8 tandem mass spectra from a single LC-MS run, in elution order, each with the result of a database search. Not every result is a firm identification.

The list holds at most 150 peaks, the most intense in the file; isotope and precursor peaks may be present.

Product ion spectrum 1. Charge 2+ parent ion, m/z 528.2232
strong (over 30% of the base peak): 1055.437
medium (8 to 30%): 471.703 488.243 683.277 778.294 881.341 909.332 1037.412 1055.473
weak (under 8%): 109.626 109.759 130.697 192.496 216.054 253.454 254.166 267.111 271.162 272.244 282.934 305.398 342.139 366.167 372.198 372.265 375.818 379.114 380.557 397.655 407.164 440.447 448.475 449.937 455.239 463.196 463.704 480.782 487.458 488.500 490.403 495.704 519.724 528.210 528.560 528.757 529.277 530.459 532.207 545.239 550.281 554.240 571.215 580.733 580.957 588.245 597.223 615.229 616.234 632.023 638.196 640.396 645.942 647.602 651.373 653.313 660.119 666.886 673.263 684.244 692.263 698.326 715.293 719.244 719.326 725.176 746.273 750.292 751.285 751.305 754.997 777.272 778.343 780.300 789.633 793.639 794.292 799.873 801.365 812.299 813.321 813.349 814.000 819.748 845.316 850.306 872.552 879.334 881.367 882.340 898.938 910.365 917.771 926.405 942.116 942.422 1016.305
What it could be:
#1 RSQY[Phospho]YMK: 85%
Theoretical neutral mass: 1054.4307 Da
Precursor error: +1.1 ppm
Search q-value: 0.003
Observed mass: 1054.432 Da
Order not fixed by the main ion series: R1-S2
Fragment ions:
372.198 b3+
597.223 b4-H2O+
615.229 b4+
684.244 y4+
750.292 a5+
778.294 b5+
812.299 y5+
881.341 a6+
882.340 a6+ 13C
909.332 b6+
1055.437 parent+

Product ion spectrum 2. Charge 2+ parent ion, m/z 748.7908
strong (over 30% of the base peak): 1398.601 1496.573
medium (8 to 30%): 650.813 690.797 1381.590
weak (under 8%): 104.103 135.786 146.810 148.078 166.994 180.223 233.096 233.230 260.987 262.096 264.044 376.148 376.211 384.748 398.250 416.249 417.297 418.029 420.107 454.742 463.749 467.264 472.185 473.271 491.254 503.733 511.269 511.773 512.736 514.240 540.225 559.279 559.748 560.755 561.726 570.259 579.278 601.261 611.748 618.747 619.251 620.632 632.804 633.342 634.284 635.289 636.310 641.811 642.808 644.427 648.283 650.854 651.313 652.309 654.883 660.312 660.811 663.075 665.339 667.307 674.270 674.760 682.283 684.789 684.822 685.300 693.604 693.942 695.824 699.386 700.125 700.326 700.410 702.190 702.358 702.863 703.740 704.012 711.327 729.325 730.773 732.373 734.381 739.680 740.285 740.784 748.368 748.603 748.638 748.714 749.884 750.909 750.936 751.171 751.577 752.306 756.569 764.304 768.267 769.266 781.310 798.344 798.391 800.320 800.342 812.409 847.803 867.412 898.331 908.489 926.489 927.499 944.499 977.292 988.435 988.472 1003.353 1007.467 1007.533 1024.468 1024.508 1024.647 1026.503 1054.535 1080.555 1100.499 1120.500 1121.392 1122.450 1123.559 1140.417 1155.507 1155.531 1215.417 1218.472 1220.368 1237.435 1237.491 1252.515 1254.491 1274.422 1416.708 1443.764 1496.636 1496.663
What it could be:
#1 MENPKES[Phospho]SSS[Phospho]LK: 35%
#2 MENPKES[Phospho]SS[Phospho]SLK: 35%
#3 MENPKES[Phospho]S[Phospho]SSLK: 10%
The site of the modification is ambiguous.
Observed mass: 1495.567 Da
Fragment ions, assuming the first:
233.096 a2+
416.249 y4-H3PO4+
472.185 b4+
512.736 y9-H3PO4++
561.726 y9++
601.261 y5+
618.747 y10++
619.251 y10++ 13C
634.284 y11-H3PO4++
674.270 y11-H2O++
674.760 y11-NH3++
729.325 b6+
740.285 parent-NH3++
740.784 parent-NH3++ 13C
768.267 y6+
769.266 y6+ 13C
798.344 b7-H3PO4+
1024.468 y9-H3PO4+
1122.450 y9+
1218.472 y10-H2O+
1220.368 b10-NH3+
1496.573 parent+

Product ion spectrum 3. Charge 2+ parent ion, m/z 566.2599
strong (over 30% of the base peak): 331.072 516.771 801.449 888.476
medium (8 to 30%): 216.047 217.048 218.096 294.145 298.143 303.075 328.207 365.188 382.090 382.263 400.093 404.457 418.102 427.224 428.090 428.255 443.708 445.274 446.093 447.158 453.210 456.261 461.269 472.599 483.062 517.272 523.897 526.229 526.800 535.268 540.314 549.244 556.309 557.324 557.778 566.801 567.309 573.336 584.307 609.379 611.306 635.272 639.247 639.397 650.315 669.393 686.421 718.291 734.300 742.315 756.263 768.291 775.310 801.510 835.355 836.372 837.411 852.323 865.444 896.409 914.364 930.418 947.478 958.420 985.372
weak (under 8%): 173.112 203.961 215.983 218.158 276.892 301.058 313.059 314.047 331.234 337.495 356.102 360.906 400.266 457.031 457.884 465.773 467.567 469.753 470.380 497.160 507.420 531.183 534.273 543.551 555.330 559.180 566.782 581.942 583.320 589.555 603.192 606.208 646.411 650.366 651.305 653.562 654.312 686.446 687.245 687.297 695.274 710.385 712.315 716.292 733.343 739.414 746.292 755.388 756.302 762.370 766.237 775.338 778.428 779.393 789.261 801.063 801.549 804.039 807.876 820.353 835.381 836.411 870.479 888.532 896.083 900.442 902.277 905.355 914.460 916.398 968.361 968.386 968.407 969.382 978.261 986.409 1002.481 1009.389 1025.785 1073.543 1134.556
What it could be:
#1 Y[Phospho]SDLQNLAK: 99%
Theoretical neutral mass: 1130.5009 Da
Precursor error: +3.8 ppm
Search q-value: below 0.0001
Observed mass: 1130.505 Da
Order not fixed by the main ion series: A8-K9
Fragment ions:
303.075 a2+
313.059 b2-H2O+
331.072 b2+
331.234 y3+
418.102 a3+
428.090 b3-H2O+
428.255 y4-NH3+
445.274 y4+
446.093 b3+
531.183 a4+
556.309 y5-NH3+
559.180 b4+
573.336 y5+
669.393 y6-NH3+
686.421 y6+
687.245 b5+
801.449 y7+
870.479 y8-H2O+
888.476 y8+
914.364 b7+
968.361 b8-NH3+

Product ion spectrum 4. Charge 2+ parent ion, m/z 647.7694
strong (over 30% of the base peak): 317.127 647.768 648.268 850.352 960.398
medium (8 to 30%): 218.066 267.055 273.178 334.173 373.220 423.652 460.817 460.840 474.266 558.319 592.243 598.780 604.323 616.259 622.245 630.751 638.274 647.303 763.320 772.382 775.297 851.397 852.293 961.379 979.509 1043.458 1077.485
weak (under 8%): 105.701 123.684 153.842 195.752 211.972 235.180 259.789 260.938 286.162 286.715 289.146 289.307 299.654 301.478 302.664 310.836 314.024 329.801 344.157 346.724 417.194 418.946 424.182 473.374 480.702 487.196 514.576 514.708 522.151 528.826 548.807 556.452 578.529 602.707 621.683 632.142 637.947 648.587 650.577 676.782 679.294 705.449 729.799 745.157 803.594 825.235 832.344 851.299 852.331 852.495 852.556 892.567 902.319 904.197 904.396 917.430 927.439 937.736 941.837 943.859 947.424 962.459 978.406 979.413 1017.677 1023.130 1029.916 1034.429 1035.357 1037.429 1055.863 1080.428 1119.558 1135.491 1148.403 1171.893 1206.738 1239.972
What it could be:
#1 C[Carbamidomethyl]GVQSFY[Phospho]TPR: 99%
Theoretical neutral mass: 1293.5213 Da
Precursor error: +2.3 ppm
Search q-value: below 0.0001
Observed mass: 1293.524 Da
Order not fixed by the main ion series: C1-G2, T8-R10
Fragment ions:
317.127 b3+
373.220 y3+
480.702 y7-H2O++
598.780 parent-H3PO4++
616.259 y4+
647.768 parent++
648.268 parent++ 13C
679.294 b6+
763.320 y5+
832.344 y6-H2O+
850.352 y6+
960.398 y7-H2O+
961.379 y7-NH3+
978.406 y7+
979.413 y7+ 13C
1077.485 y8+

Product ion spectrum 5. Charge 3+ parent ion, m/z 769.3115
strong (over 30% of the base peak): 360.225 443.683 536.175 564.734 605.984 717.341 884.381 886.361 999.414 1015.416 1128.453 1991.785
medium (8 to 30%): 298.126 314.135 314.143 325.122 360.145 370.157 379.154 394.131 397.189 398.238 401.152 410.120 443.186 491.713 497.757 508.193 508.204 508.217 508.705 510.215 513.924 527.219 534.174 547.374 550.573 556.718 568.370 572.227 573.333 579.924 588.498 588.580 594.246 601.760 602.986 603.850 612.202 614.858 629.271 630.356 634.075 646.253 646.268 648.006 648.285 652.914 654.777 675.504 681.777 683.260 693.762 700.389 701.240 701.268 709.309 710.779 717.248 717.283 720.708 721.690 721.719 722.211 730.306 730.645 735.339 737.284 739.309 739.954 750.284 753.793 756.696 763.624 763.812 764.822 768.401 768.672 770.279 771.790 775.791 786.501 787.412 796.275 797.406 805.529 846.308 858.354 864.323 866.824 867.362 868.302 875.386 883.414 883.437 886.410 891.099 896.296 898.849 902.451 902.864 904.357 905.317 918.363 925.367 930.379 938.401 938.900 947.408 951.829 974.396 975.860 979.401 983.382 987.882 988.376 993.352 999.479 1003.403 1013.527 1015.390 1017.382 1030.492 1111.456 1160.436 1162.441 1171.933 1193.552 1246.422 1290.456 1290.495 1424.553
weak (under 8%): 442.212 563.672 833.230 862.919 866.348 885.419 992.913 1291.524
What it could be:
#1 WQPDTEEEYEDSS[Phospho]GNVVNK: 70%
#2 WQPDTEEEYEDS[Phospho]SGNVVNK: 25%
The site of the modification is ambiguous.
Observed mass: 2304.913 Da
Fragment ions, assuming the first:
314.135 int(PDT)
360.225 y3+
527.219 b4+
564.734 y10++
573.333 y5+
630.356 y6+
646.268 y11++
710.779 y12++
739.309 b6-H2O+
763.624 parent-NH3+++
867.362 y8-NH3+
884.381 y8+
886.361 b7+
947.408 y17-H3PO4++
987.882 y17-NH3++
988.376 y17-NH3++ 13C
999.414 y9+
1015.390 b8+
1030.492 y10-H3PO4+
1128.453 y10+
1160.436 b9-H2O+
1193.552 y11-H3PO4+
1290.495 b10-NH3+
1291.524 y11+
1991.785 y17+

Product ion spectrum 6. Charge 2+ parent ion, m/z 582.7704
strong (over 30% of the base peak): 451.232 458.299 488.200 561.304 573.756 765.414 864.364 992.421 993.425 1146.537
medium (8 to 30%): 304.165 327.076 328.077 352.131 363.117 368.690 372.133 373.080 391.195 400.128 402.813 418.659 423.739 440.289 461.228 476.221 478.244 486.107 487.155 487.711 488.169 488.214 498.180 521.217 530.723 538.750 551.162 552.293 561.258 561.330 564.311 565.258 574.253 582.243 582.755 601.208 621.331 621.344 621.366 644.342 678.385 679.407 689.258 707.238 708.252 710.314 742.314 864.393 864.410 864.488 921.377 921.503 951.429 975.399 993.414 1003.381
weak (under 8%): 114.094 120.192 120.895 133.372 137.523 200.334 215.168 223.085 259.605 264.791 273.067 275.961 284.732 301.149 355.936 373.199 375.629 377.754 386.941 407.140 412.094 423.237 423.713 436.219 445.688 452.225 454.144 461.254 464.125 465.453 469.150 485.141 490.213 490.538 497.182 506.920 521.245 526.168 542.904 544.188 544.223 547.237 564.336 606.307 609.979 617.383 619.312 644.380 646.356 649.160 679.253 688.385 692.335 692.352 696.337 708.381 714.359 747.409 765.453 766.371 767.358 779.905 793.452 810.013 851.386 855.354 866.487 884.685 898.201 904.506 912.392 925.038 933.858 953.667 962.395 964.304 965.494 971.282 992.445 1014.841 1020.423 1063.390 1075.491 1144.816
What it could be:
#1 Y[Phospho]GVSGYPTLK: 99%
Theoretical neutral mass: 1163.5264 Da
Precursor error: -0.1 ppm
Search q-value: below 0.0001
Observed mass: 1163.526 Da
Order not fixed by the main ion series: P7-K10
Fragment ions:
273.067 a2+
301.149 int(GVSG)
372.133 a3+
400.128 b3+
423.739 y8-H2O++
440.289 y4-H2O+
458.299 y4+
461.254 y9++
469.150 b4-H2O+
487.155 b4+
526.168 b5-H2O+
544.188 b5+
573.756 parent-H2O++
574.253 parent-H2O++ 13C
621.366 y5+
678.385 y6+
679.253 a6+
707.238 b6+
747.409 y7-H2O+
765.414 y7+
864.488 y8+
921.503 y9+

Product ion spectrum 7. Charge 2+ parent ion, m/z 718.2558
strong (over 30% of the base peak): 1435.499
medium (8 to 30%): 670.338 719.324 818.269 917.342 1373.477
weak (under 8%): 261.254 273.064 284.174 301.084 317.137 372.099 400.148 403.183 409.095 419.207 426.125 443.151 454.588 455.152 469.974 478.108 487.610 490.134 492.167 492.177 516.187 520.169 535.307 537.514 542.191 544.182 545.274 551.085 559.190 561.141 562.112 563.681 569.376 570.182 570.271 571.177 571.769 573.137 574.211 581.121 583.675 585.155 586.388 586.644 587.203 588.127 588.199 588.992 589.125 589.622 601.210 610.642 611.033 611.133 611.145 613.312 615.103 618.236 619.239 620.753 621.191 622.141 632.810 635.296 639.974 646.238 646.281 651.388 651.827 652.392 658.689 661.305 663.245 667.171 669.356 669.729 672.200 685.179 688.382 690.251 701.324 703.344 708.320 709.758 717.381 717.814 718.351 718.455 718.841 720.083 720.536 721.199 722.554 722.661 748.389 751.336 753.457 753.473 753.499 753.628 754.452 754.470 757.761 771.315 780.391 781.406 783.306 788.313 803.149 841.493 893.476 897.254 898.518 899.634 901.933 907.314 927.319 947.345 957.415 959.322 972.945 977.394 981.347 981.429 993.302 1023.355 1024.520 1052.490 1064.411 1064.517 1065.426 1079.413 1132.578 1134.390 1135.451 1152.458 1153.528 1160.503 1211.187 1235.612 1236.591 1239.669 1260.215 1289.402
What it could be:
#1 GY[Phospho]AFVMY[Phospho]C[Carbamidomethyl]HK: 90%
Theoretical neutral mass: 1434.4903 Da
Precursor error: +4.7 ppm
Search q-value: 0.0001
Observed mass: 1434.497 Da
Order not fixed by the main ion series: G1-Y2, M6-C8
Fragment ions:
273.064 a2+
284.174 y2+
372.099 b3+
618.236 b5+
619.239 b5+ 13C
818.269 y5+
917.342 y6+
1064.411 y7+
1135.451 y8+
1289.402 b9+
1435.499 parent+

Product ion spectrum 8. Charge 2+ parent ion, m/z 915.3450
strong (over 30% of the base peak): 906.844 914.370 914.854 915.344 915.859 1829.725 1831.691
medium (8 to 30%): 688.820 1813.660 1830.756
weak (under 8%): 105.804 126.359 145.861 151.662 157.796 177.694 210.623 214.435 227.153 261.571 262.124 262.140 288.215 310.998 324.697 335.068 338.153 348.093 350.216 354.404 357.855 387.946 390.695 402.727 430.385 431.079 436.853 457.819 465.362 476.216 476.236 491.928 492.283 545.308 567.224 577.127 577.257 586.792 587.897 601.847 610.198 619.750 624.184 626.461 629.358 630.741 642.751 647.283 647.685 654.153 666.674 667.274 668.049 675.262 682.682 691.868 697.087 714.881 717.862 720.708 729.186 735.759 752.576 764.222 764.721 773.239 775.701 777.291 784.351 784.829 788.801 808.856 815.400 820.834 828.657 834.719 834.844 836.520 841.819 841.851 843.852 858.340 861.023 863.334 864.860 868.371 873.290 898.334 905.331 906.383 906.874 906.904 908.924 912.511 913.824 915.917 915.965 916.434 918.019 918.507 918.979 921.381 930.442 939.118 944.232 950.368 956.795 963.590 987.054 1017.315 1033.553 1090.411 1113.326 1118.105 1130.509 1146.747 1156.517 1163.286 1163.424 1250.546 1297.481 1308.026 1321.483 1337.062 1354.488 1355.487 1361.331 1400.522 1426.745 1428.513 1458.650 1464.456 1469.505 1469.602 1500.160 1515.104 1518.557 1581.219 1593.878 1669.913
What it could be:
#1 FNVDGNY[Phospho]C[Carbamidomethyl]LTC[Carbamidomethyl]GSDK: 90%
Theoretical neutral mass: 1828.6798 Da
Precursor error: -2.4 ppm
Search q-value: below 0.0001
Observed mass: 1828.675 Da
Order not fixed by the main ion series: Y7-L9, T10-S13, D14-K15
Fragment ions:
262.124 b2+
262.140 y2+
476.216 b4+
647.283 b6+
667.274 y6+
841.819 y14++
873.290 b7-NH3+
906.844 parent-NH3++
1163.424 b9+
1297.481 y10+
1354.488 y11+
1355.487 y11+ 13C
1469.505 y12+

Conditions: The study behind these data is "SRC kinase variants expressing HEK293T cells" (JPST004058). Origin (species): Homo sapiens. Sample conditions: strain: HEK293T; material: cell lysate; extract: TiO2 phosphopeptide enrichment. Protease: trypsin.